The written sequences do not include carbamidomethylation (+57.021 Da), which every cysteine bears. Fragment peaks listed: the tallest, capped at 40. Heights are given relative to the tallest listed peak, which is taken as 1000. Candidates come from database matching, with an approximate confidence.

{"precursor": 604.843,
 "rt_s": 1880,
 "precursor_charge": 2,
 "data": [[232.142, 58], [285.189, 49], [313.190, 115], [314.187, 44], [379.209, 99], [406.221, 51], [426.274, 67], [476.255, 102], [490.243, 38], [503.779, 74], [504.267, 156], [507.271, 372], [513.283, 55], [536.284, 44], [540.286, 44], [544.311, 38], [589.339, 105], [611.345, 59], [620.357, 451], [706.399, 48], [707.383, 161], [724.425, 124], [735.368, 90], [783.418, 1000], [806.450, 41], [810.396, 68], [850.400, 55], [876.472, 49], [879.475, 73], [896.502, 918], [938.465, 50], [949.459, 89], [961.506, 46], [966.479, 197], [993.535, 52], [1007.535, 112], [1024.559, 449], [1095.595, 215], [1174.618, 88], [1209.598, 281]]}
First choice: LAQLYIQFGR
ID confidence: high, 99%
Other candidates: none in contention
Modifications: none; Molecular formula: C57H89N15O14; Calculated monoisotopic mass: 1207.6713 Da; Backbone bonds with an ion: 8 of 9; Precursor neutral mass: 1207.671 Da; Stretches of unproven order: G9-R10
Peak identities: y(6) 783.418; y(7) 896.502; y(5) 620.357; y(8) 1024.559; y(4) 507.271; y(9) 1095.595; y(8)-NH3++ 504.267; b(3) 313.190; y(8)-NH3 1007.535; b(5) 589.339; internal AQLY 476.255; y(3) 379.209; y(7)-NH3 879.475; b(4) 426.274; y(2) 232.142; a(3) 285.189; y(4)-NH3 490.243

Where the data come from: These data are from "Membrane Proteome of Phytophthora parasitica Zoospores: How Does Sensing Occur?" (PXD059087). The biological material was derived from Phytophthora nicotianae. Experimental condition: material: zoospore flagella membrane fraction; time: zoospore stage; medium: V8 liquid medium, then 2% water agar for 7 days, zoospores released in water; extract: membrane-enriched (Mem-PER), SDS-PAGE gel band in-gel tryptic digest. Digested with trypsin. Measurements were performed with timsTOF Pro as the instrument.